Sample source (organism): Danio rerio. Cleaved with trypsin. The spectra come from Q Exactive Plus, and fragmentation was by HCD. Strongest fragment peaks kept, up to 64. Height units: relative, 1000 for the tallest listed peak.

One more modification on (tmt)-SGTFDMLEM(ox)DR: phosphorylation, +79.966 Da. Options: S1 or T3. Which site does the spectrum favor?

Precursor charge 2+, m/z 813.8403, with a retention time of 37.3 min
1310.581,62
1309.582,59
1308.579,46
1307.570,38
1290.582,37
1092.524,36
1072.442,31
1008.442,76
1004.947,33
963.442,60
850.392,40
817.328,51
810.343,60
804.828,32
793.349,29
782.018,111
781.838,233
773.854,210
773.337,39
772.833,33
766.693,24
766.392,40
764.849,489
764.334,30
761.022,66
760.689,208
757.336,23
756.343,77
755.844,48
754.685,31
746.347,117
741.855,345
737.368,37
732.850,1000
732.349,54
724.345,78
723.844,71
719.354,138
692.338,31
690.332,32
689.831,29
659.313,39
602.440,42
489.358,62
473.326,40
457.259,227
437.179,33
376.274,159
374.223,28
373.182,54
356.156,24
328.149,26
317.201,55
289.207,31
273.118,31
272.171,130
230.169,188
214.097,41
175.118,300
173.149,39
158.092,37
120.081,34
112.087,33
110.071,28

It is on T3, making the peptide (tmt)-SGT(ph)FDMLEM(ox)DR. A modification at T3 accounts for b1 at 317.201 and b2 at 374.223, whereas one at S1 does not.

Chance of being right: 99%
Explained peaks:
y1 175.118
y3 437.179
y6 810.343
y8 1072.442
b1 317.201
b2 374.223
b5 817.328
y1-17 158.092
y2-17 273.118
y3-64 373.182
y6-64 746.347
y8-64 1008.442
b3-98 457.259
b5-98 719.354
b6-98 850.392
b8-98 1092.524
a1 289.207
p-98^2 764.849
p-64^2 781.838
p-18^2 804.828
immonium R-17 112.087
immonium F 120.081
whole tag 230.169